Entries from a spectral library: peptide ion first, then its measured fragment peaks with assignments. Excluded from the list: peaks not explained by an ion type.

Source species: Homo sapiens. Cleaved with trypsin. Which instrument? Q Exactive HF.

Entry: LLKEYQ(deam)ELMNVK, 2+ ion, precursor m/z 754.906
Masse 129.103 Int. 100 y(1)-H2O
Masse 130.087 Int. 11 y(1)-NH3
Masse 136.076 Int. 13 Imm-Y
Masse 147.113 Int. 20 y(1)
Masse 199.181 Int. 27 a(2)
Masse 227.176 Int. 7 b(2)
Masse 360.225 Int. 9 y(3)
Masse 484.314 Int. 10 b(4)
Masse 491.270 Int. 8 y(4)
Masse 604.353 Int. 7 y(5)
Masse 641.823 Int. 27 y(10) 2+
Masse 698.366 Int. 7 y(11) 2+
Masse 733.396 Int. 8 y(6)
Masse 862.443 Int. 13 y(7)
Masse 1018.545 Int. 7 b(8)
Masse 1025.500 Int. 28 y(8)
Masse 1136.534 Int. 9 y(9)-H2O
Masse 1154.544 Int. 30 y(9)
Masse 1282.640 Int. 17 y(10)
Conf.: near certain